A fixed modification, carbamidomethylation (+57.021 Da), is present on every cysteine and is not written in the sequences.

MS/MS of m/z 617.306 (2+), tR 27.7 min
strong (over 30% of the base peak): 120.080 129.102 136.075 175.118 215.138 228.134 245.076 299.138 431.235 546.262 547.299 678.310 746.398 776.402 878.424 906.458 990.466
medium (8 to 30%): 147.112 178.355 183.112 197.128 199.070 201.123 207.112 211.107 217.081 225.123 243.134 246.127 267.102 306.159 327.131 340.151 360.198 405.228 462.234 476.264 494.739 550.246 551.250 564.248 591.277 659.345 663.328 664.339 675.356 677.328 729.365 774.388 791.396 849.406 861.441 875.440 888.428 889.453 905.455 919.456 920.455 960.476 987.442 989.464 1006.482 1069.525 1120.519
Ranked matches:
- LNQSLSEWEK (confidence 90%)
Calculated monoisotopic mass: 1232.6037 Da
Bond coverage: 8 of 9
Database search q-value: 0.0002
Marked peaks: 129.10 y_1-H2O, 147.11 y_1, 211.11 b_2-NH3, 228.13 b_2, 462.23 y_3, 494.74 y_8-H2O++, 591.28 y_4, 678.31 y_5, 791.40 y_6, 878.42 y_7, 989.46 y_8-NH3, 1006.48 y_8, 1120.52 y_9
Likely co-fragmented peptide: ELDEQAAAVMR/2 at m/z 616.80, with 175.12 y_1, 243.13 b_2, 306.16 y_2, 405.23 y_3, 476.26 y_4, 547.30 y_5, 746.40 y_7, 875.44 y_8, 990.47 y_9

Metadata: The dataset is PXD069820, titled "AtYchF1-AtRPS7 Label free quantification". Species: Arabidopsis thaliana. Experimental condition: material: whole seedlings; time: 11 days old. Proteins were proteolysed with trypsin. Setup: Orbitrap Fusion Lumos, HCD.